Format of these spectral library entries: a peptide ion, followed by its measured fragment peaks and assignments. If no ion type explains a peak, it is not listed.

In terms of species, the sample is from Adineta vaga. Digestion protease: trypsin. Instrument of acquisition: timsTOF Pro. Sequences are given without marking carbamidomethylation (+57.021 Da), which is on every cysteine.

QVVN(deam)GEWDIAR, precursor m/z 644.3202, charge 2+
309.193	10	b3-H2O
359.243	13	y3
401.166	5	internal VN(deam)GE
424.220	19	b4-H2O
472.220	5	y8-H2O^2+
474.268	12	y4
530.761	18	y9^2+
610.281	4	b6-H2O
628.301	4	b6
635.317	61	parent-H2O^2+
660.344	32	y5
789.394	10	y6
846.411	43	y7
943.428	5	y8-H2O
944.418	8	y8-NH3
961.436	100	y8
1042.495	6	b9
1060.507	75	y9
1159.591	5	y10
Assignment confidence: firm, 99%